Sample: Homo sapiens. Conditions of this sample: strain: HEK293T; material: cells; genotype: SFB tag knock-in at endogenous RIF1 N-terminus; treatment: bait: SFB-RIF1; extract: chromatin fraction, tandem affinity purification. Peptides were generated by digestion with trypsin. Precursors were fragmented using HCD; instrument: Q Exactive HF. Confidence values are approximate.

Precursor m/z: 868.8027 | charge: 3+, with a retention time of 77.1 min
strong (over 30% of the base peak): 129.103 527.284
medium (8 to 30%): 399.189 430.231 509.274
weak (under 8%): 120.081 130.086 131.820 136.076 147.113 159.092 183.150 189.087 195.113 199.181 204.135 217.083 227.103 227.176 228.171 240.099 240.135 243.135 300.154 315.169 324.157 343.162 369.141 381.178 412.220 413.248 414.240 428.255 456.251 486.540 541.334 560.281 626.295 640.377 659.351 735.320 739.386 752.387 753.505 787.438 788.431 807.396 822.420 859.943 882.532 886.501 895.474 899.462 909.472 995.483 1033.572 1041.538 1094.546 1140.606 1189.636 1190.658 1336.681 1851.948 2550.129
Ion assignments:
147.11 y1 +K
204.14 y2 +G
430.23 y4 +PE
527.28 y5 +P
640.38 y6 +I
787.44 y7 +F
886.50 y8 +V
1033.57 y9 +F
1336.68 y12 +STD
228.17 b2 +VK
414.24 b4 +GE
882.53 b8
1140.61 b10 +EE
859.94 b15++
909.47 b16++ +V
129.10 y1-H2O
130.09 y1-NH3
315.17 y3-H2O
412.22 y4-H2O
509.27 y5-H2O
189.09 internal-ST
195.11 internal-PP
199.18 internal-IL-CO
217.08 internal-TD
227.10 internal-PE
227.18 internal-IL
243.14 internal-EI
300.15 internal-GEI
324.16 internal-PPE
381.18 internal-PPEG
428.26 internal-KGEI
120.08 imm. F
Top candidate: VKGEILLEEEKSTDFVFIPPEGK [almost certain, 99%]
Precursor mass error: +4.9 ppm
Intensity explained: 73%
Cleavages seen: 13 of 22
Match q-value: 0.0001
Observed mass: 2603.386 Da